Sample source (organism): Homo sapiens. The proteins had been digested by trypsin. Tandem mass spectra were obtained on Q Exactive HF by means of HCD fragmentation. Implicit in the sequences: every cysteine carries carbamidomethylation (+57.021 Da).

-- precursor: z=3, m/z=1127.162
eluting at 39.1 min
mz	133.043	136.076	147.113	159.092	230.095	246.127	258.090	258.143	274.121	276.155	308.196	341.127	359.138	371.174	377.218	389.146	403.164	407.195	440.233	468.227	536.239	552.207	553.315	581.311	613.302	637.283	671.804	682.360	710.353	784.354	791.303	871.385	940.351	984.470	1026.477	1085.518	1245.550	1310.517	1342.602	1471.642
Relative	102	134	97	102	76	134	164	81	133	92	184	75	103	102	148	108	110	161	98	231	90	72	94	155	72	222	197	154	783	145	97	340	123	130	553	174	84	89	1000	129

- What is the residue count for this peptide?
  Length: 28 residues.

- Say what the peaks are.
  147.113 [y1 +K]; 276.155 [y2 +E]; 407.195 [y3 +M]; 536.239 [y4 +E]; 637.283 [y5 +T]; 784.354 [y6 +F]; 871.385 [y7 +S]; 984.470 [y8 +L]; 1085.518 [y9 +T]; 1245.550 [y10 +C]; 1342.602 [y11 +P]; 671.804 [y11 2+]; 1471.642 [y12 +E]; 1026.477 [y17 2+]; 940.351 [b8]; 258.143 [y2-H2O]; 791.303 [b7-H2O]; 1310.517 [b11-H2O]; 230.095 [internal-PC-CO]; 246.127 [internal-CL-CO]; 258.090 [internal-PC]; 274.121 [internal-CL]; 308.196 [internal-PPL]; 341.127 [internal-PCT-H2O]; 359.138 [internal-PCT]; 371.174 [internal-PLC]; 389.146 [internal-CLD]; 403.164 [internal-CLE]; 468.227 [internal-PPLC]; 581.311 [internal-PPLCL]; 613.302 [internal-PLCLE]; 710.353 [internal-PPLCLE]; 133.043 [Imm-C(cam)]; 136.076 [Imm-Y]; 159.092 [Imm-W]

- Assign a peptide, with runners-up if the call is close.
  * EAYCLDGMWTTPPLCLEPCTLSFTEMEK	99%

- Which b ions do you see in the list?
  b8.

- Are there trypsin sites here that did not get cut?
  None present.

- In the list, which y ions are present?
  y1, y2, y3, y4, y5, y6, y7, y8, y9, y10, y11, y12 and y17.